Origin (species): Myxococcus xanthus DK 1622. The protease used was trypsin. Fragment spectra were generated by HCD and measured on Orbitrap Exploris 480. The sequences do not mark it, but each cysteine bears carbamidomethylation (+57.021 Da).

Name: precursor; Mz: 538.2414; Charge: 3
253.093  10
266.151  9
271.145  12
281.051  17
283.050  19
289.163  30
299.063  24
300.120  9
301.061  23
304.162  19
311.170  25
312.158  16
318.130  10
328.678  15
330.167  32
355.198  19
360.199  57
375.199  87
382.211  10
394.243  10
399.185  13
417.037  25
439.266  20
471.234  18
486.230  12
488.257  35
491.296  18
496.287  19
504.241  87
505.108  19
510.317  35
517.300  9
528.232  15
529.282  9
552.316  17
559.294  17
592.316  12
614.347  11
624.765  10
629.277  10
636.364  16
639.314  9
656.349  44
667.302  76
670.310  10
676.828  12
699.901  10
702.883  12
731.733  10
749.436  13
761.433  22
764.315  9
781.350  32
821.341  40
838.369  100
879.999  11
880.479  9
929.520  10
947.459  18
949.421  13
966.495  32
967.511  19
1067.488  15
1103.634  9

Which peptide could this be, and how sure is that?
1. SELSETQGNYEAER - near certain

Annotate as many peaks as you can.
300.120: int SET-H2O, 304.162: y2, 312.158: b3-H2O, 318.130: int SET, 330.167: b3, 375.199: y3, 399.185: b4-H2O, 486.230: y4-H2O, 504.241: y4, 528.232: b5-H2O, 629.277: b6-H2O, 667.302: y5, 764.315: y6-NH3, 781.350: y6, 821.341: y7-NH3, 838.369: y7, 1067.488: y9